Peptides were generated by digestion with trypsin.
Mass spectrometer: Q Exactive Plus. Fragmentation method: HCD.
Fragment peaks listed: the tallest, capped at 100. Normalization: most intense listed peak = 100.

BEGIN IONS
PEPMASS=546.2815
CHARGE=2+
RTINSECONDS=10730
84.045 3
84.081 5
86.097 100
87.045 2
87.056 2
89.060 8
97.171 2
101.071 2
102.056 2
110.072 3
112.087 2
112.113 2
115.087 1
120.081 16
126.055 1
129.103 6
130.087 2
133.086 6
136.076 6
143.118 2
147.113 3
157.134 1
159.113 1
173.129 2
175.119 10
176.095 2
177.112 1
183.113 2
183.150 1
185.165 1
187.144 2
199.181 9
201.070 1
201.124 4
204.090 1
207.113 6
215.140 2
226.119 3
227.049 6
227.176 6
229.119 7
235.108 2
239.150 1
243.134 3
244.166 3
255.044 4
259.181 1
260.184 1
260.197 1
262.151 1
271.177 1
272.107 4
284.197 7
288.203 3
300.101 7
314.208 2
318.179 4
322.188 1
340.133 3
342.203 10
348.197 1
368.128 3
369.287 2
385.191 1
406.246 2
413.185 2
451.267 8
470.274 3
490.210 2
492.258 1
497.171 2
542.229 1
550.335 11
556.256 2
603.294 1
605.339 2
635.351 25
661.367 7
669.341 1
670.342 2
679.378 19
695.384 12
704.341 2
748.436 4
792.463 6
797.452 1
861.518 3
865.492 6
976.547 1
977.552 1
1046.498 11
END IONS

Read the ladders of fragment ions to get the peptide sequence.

The precursor appears at m/z 546.2815 with charge 2+; its neutral mass is 1090.548 Da.

The y series goes from the C-terminus, and its starting value is water plus a proton (19.018):
y1 175.119: +156.101 = R
y2 288.203: +113.084 = L/I
y3 451.267: +163.064 = Y
y4 550.335: +99.068 = V
y5 679.378: +129.043 = E
y6 792.463: +113.085 = L/I
MH+ minus the last y ion: 299.09 = a mass that would fit A + C(+125.05)

b ladder as read from the N-terminus, with a proton (1.007) as the base:
b2 300.101: +299.094 = a mass that would fit A + C(+125.05)
b3 413.185: +113.084 = L/I
b4 542.229: +129.044 = E

Together the steps give (299.094 Da)LEVYLR, with each open stretch written as its mass. L = Leu or Ile.

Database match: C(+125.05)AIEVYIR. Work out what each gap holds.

299.094: C(+125.05)A, 299.094 by calculation
The peptide's calculated mass is 1090.548 Da.

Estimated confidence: 0.99
Fragment assignments:
86.097,imm. L/I
679.378,y5
550.335,y4
175.119,y1
342.203,internal IEV
451.267,y3
661.367,y5-18
300.101,b2
229.119,internal EV
136.076,imm. Y
792.463,y6
201.124,internal EV-28
272.107,a2
84.045,imm. E-18
288.203,y2
243.134,internal IE
102.056,imm. E
215.140,internal IE-28
413.185,b3
112.087,imm. R-17
385.191,a3
542.229,b4
201.070,a1
271.177,y2-17